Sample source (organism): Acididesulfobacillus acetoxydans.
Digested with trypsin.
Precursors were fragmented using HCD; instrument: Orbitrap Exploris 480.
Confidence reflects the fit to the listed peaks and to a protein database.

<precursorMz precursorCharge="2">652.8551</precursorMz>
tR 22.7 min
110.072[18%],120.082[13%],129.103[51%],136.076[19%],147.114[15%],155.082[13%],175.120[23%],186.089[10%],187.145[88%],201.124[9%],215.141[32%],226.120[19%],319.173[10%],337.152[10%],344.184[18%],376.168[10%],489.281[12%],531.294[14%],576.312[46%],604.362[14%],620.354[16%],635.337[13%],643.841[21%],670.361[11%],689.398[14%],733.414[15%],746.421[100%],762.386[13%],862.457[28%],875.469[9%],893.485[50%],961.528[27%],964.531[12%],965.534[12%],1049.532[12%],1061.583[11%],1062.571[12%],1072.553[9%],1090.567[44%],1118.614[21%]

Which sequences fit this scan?
TIEVEEGTSLVK, very high, 99%

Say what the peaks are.
y1-H2O = 129.10 | y1 = 147.11 | a2 = 187.15 | b2 = 215.14 | b3 = 344.18 | y7 = 733.41 | y8 = 862.46 | y9 = 961.53 | y10-H2O = 1072.55 | y10 = 1090.57
Probably co-isolated: GQGPAFGISAVSGR, charge 2, m/z 652.35; its peaks: y1 = 175.12 | b2 = 186.09 | y3 = 319.17 | y5 = 489.28 | y6 = 576.31 | y7 = 689.40 | y8 = 746.42 | y9 = 893.49 | y10 = 964.53 | y11 = 1061.58